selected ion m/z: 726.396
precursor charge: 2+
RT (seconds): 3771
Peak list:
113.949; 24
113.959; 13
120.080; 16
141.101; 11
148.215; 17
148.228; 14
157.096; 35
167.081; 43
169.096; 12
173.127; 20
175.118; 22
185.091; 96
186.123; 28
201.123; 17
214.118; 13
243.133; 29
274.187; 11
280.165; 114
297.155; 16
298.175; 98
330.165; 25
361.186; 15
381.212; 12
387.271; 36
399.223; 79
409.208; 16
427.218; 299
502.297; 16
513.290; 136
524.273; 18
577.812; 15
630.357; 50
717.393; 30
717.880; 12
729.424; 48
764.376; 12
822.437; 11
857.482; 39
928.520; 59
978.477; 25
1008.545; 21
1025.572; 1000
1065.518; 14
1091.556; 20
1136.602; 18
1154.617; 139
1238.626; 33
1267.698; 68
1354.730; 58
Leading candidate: PSLEPAQVQDLVR
Probability: 0.99
Elemental formula: C63H106N18O21 | Calculated monoisotopic mass: 1450.7780 Da | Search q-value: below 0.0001 | Order taken from the database: none
Annotation: 141.101 internal PA-CO; 157.096 a2+; 167.081 b2-H2O+; 169.096 internal PA; 173.127 internal SL-CO; 175.118 y1+; 185.091 b2+; 201.123 internal SL; 243.133 internal LE; 274.187 y2+; 280.165 b3-H2O+; 297.155 internal PAQ; 298.175 b3+; 330.165 internal SLE; 387.271 y3+; 399.223 a4+; 409.208 b4-H2O+; 427.218 b4+; 502.297 y4+; 513.290 y9++; 524.273 b5+; 577.812 y10++; 630.357 y5+; 717.393 parent-H2O++; 717.880 parent-NH3++; 729.424 y6+; 822.437 b8+; 857.482 y7+; 928.520 y8+; 1008.545 y9-NH3+; 1025.572 y9+; 1065.518 b10+; 1136.602 y10-H2O+; 1154.617 y10+; 1267.698 y11+; 1354.730 y12+

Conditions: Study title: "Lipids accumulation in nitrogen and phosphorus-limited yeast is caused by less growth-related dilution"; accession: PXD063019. Organisms in this study: Yarrowia lipolytica and Rhodotorula toruloides. The sample: strain: IFO0880; material: cells; method: label-free data-dependent acquisition, Orbitrap Fusion Lumos. The proteins were cleaved with trypsin. Peptide fragmentation: HCD.